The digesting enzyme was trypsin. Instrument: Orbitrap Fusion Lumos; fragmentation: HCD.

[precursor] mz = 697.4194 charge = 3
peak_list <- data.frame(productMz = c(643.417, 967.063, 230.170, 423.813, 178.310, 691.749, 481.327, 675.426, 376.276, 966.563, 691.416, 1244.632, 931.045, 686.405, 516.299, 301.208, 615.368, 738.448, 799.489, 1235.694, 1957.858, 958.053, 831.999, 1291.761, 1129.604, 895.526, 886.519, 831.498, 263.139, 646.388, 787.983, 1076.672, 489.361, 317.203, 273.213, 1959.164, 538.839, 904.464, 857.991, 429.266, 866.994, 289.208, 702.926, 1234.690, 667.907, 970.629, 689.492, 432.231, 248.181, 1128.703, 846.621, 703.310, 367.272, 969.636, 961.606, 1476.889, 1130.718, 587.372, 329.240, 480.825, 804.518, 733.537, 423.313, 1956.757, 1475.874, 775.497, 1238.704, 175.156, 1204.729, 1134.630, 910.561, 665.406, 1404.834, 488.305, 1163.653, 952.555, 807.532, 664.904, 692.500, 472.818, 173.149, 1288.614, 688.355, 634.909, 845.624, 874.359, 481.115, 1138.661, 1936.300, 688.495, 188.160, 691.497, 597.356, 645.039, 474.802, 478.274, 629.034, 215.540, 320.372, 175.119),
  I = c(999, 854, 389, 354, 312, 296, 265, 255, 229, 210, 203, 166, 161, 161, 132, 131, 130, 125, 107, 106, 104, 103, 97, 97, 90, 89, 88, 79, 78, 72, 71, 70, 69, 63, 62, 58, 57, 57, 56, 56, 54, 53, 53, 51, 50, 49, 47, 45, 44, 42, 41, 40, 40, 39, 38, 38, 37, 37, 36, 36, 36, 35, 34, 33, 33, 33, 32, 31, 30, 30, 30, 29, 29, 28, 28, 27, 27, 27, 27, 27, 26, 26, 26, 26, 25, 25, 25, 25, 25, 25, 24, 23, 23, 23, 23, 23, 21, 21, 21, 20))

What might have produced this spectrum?
[TMT6plex]-AQSVALSQDDLK[TMT6plex]K[TMT6plex]
Estimated confidence: high, 99%

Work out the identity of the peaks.
tag ion at 230.170, a1 at 273.213, b1 at 301.208, y2²⁺ at 367.272, y1 at 376.276, y3²⁺ at 423.813, b2 at 429.266, y4-NH3²⁺ at 472.818, y4²⁺ at 481.327, a3 at 488.305, b3 at 516.299, y5²⁺ at 538.839, a4 at 587.372, b4-H2O at 597.356, b4 at 615.368, y7²⁺ at 646.388, b5 at 686.405, precursor-H2O³⁺ at 691.416, precursor-NH3³⁺ at 691.749, y8²⁺ at 702.926, y2 at 733.537, y9²⁺ at 738.448, y10²⁺ at 787.983, b6 at 799.489, y11²⁺ at 831.498, y11²⁺ isotope at 831.999, y3 at 846.621, b12²⁺ at 857.991, b7 at 886.519, y12²⁺ at 895.526, y5 at 1076.672, b9 at 1129.604, y6 at 1204.729, b10 at 1244.632, y7 at 1291.761, y8 at 1404.834, y9 at 1475.874, y9 isotope at 1476.889